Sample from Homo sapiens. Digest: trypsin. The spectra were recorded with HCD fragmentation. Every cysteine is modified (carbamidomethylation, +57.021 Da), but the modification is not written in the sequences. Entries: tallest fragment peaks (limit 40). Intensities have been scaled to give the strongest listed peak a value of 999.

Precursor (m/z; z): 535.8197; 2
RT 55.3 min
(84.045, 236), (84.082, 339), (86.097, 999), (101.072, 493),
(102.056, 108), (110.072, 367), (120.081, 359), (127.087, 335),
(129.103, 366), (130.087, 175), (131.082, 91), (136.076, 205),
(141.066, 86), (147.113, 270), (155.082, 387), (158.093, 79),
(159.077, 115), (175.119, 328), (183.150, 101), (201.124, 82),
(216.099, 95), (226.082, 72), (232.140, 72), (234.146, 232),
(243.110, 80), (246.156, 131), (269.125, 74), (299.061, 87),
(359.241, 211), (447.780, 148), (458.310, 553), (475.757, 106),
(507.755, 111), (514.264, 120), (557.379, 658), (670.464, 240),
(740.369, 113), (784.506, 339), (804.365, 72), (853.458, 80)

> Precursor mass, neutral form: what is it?
A neutral mass of 1069.625 Da follows from (m/z − 1.00728) × 2.

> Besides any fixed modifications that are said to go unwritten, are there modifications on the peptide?
No reportable modification.

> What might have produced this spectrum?
ASQNLVVLAR (0.99)

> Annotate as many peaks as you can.
84.045 Q-NH3 immonium
86.097 L/I immonium
101.072 Q immonium
131.082 a2
141.066 b2-H2O
158.093 y1-NH3
159.077 b2
175.119 y1
216.099 internal-SQ
243.110 internal-QN
246.156 y2
269.125 b3-H2O
359.241 y3
458.310 y4
514.264 b5
557.379 y5
670.464 y6
784.506 y7

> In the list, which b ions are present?
b2 and b5.

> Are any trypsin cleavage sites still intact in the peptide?
No missed cleavages.

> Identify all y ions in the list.
y1, y2, y3, y4, y5, y6 and y7.

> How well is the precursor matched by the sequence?
Calculation gives m/z 535.8195, hence an error of +0.4 ppm.